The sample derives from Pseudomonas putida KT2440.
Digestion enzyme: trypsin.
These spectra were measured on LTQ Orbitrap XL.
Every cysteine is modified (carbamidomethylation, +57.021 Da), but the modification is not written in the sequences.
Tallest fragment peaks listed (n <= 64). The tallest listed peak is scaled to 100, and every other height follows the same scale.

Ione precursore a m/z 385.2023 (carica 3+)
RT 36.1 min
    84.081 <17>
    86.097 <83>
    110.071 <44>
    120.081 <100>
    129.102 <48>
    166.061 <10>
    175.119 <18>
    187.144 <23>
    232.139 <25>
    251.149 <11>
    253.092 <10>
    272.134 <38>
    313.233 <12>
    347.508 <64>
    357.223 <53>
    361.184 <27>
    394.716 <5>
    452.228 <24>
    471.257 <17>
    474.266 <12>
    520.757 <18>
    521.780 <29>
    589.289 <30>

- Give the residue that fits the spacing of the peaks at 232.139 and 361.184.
  That is a gap of 129.045, so it matches glutamate (E) (residue mass 129.043).

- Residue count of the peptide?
  Length: 10 residues.

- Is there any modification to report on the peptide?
  No reportable modification.

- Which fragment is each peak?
  y1 +R (175.119), y2 +G (232.139), y3 +E (361.184), y4 +L (474.266), y5 +D (589.289), y7++ +AK (394.716), y8++ +D (452.228), y9++ +H (520.757), y9+++ (347.508), b2 +IH (251.149), internal HD (253.092), Imm-K-NH3 (84.081), Imm-L/I (86.097), Imm-H (110.071)

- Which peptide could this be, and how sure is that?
  IHDAKDLEGR
P(correct): 0.99